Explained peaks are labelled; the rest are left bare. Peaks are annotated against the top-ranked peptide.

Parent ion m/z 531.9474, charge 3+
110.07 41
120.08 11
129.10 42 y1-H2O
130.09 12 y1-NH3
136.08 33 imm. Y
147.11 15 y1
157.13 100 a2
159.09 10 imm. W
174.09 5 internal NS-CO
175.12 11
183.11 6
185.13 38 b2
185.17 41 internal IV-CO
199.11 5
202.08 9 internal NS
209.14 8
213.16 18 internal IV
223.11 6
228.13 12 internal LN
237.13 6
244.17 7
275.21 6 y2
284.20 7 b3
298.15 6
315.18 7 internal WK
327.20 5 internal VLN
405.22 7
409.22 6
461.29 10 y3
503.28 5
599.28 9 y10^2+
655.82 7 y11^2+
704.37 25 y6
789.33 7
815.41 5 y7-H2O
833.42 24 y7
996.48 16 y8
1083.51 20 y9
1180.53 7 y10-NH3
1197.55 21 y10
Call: AIVLNSYEGGEWKK
Probability: 0.99
Also possible: -
Elemental formula: C73H112N18O22
Theoretical neutral mass: 1592.8199 Da
Mass error: +0.3 ppm
Matched intensity: 79%
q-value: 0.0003
Taxon: Trichuris suis
Order taken from the database: A1-I2, G9-E11

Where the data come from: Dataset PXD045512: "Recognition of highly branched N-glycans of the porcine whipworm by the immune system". Organism: Trichuris suis. Proteins were proteolysed with trypsin. Source instrument: Q Exactive.